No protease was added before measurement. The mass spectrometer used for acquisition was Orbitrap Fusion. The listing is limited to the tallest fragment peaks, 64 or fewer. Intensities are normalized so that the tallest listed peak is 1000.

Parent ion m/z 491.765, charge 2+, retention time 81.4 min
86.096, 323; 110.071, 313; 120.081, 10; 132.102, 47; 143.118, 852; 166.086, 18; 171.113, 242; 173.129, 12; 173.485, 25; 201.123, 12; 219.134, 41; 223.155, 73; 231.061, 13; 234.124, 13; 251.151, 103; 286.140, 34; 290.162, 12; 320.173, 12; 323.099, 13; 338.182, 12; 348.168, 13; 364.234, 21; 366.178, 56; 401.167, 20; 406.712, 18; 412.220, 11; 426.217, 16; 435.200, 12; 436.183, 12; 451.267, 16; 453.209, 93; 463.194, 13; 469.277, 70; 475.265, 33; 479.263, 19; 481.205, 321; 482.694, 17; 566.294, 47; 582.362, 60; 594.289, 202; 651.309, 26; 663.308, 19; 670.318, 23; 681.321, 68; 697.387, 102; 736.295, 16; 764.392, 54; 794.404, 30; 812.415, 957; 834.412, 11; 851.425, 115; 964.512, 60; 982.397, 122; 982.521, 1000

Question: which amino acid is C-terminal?
L/I, that is, leucine or isoleucine.

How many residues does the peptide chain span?
Length: 9 residues.

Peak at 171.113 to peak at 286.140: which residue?
The residue matching the gap of 115.027 is aspartate (D), residue mass 115.027.

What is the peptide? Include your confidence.
GIDDLHISL - confident, 99%

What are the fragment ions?
* 86.096 = imm. L/I
* 110.071 = imm. H
* 132.102 = y1
* 143.118 = a2
* 171.113 = b2
* 201.123 = y2-18
* 219.134 = y2
* 223.155 = internal-LH-28
* 231.061 = internal-DD
* 251.151 = internal-LH
* 286.140 = b3
* 320.173 = internal-HIS-18
* 338.182 = internal-HIS
* 364.234 = internal-LHI
* 366.178 = internal-DLH
* 401.167 = b4
* 406.712 = y7^2
* 426.217 = b8^2
* 451.267 = y4-18
* 469.277 = y4
* 479.263 = internal-DLHI
* 481.205 = internal-DDLH
* 582.362 = y5
* 651.309 = b6
* 697.387 = y6
* 764.392 = b7
* 794.404 = y7-18
* 812.415 = y7
* 851.425 = b8
* 982.521 = precursor

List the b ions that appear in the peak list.
b2, b3, b4, b6, b7 and b8.

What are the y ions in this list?
y1, y2, y4, y5, y6 and y7.

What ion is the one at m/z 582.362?
The ion observed at m/z 582.362 is y5. It represents the last 5 residues (LHISL), charge 1+.

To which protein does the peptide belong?
Nesprin-2 (SYNE2, Q8WXH0), residues 17 to 25.